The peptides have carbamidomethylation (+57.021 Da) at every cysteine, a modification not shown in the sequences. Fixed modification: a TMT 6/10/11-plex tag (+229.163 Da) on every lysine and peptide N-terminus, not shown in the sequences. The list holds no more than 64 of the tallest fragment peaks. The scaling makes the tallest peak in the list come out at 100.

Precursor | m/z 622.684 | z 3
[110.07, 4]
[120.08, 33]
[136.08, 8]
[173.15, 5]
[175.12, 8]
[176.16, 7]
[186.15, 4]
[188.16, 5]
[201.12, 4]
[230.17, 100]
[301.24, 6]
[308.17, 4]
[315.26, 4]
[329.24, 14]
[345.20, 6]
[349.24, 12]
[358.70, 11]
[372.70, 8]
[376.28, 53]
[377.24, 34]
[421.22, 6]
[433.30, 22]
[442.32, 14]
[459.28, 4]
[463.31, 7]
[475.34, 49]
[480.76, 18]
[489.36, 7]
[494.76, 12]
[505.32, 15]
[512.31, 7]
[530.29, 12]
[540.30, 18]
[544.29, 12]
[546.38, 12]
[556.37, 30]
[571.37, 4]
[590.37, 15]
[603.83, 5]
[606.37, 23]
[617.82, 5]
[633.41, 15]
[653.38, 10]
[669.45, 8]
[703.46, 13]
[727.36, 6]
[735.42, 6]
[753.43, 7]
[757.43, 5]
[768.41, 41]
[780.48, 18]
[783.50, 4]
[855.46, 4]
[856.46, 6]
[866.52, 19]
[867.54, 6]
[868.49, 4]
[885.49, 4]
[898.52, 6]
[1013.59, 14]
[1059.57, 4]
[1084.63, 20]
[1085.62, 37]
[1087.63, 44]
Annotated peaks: 376.28 [y1]; 505.32 [y2]; 606.37 [y3]; 753.43 [y4]; 329.24 [b1]; 442.32 [b2]; 556.37 [b3]; 669.45 [b4]; 783.50 [b5]; 898.52 [b6]; 735.42 [y4-18]; 301.24 [a1]; 120.08 [immonium F]; 230.17 [whole tag]
Ranking:
1. VINLNDNTFTEK (confident)
Formula: C77[13C]8H138N18[15N]2O26
Backbone bonds with an ion: 10 of 11
Organism: Rattus norvegicus
Observed mass: 1865.030 Da
Order not shown by the fragments: N7-T8

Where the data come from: Taxon: Rattus norvegicus. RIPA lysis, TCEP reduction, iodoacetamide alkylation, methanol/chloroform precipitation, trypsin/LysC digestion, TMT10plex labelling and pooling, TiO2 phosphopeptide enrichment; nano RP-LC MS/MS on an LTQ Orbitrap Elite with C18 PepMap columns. Recorded for this sample: strain: INS-1E; material: cell lysate; medium: Krebs-Ringer bicarbonate HEPES buffer; multiplexed conditions: high glucose 16.7 mM and low glucose 2.5 mM at 5, 30 and 60 min. enzyme=trypsin. The instrument was LTQ Orbitrap Elite.